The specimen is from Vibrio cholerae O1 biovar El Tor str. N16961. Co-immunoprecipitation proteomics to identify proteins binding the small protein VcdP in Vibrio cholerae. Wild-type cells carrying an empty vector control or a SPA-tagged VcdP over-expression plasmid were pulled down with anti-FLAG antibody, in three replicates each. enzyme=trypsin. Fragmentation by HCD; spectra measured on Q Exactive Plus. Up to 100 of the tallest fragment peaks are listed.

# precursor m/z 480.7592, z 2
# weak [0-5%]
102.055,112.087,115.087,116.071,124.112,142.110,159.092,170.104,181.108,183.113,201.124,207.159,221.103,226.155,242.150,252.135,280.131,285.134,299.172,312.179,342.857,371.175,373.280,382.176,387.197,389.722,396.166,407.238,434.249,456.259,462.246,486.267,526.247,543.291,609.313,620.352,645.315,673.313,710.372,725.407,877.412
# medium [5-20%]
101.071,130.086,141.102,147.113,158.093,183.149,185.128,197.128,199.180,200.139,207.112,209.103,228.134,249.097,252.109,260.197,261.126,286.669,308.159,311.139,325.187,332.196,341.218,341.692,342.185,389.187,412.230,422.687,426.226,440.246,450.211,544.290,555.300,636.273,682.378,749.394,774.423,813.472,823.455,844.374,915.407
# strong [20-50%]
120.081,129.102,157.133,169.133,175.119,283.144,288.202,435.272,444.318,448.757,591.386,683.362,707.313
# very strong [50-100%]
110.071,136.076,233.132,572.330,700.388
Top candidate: M(ox)LQHFIR (confidence 99%)
Modifications: oxidation on M1
Chemical formula: C43H69N13O10S
Monoisotopic mass: 959.5011 Da
Precursor error: +2.8 ppm
Bond coverage: 6 of 6
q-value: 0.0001
Protein match: Cell shape-determining protein MreB (mreB, H9L4S9)
Location: 90-96
Measured neutral mass: 959.504 Da
Order taken from the database: none
Matched peaks: imm. Q (101.071), imm. H (110.071), imm. R-NH3 (112.087), imm. F (120.081), y1-NH3+ (158.093), y1+ (175.119), b2-CH4SO+ (197.128), a2+ (233.132), internal-LQ (242.150), b2+ (261.126), internal-HF (285.134), y4++ (286.669), y2+ (288.202), b3-CH4SO+ (325.187), y5-NH3++ (342.185), b3-H2O+ (371.175), b3+ (389.187), y6++ (407.238), y3+ (435.272), precursor-CH4SO++ (448.757), b4-CH4SO+ (462.246), b4+ (526.247), y4-NH3+ (555.300), y4+ (572.330), b5-CH4SO+ (609.313), a5+ (645.315), b5+ (673.313), y5-NH3+ (683.362), y5+ (700.388), y6+ (813.472)